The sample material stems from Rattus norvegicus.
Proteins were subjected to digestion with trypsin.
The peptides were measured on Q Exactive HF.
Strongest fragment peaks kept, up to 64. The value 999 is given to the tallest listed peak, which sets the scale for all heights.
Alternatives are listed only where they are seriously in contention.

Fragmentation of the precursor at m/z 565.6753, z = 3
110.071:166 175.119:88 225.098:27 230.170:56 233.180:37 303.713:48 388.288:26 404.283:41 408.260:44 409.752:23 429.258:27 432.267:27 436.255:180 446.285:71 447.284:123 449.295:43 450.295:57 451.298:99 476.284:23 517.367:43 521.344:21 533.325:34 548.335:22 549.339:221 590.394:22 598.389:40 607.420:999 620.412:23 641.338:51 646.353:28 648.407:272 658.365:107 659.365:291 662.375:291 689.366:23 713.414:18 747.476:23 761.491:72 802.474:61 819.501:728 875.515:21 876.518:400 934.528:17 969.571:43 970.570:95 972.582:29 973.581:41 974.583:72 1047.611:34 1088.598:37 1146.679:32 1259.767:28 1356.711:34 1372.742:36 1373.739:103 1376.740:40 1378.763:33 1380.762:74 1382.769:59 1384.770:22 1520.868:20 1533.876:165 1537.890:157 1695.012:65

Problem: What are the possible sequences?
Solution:
#1 [TMTpro]-MLVIDPDK[TMTpro]R (prob. 0.99)

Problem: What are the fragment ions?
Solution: y(1) at 175.119 | a(1) at 408.260 | b(1) at 436.255 | a(2) at 521.344 | internal-DK[TMTpro] at 548.335 | b(2) at 549.339 | y(2)-NH3 at 590.394 | y(2) at 607.420 | a(3) at 620.412 | b(3) at 648.407 | b(4) at 761.491 | y(4)-NH3 at 802.474 | y(4) at 819.501 | b(5) at 876.518 | y(5) at 934.528 | y(6) at 1047.611 | b(7) at 1088.598 | y(7) at 1146.679 | y(8) at 1259.767 | precursor at 1695.012

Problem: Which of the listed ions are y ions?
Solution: y1, y2, y4, y5, y6, y7 and y8.

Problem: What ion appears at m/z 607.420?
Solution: The annotation at m/z 607.420 is y(2), which stands for the last 2 residues (KR), charge 1+.

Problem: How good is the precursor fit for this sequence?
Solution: m/z (calc) = 565.6755; error = -0.3 ppm.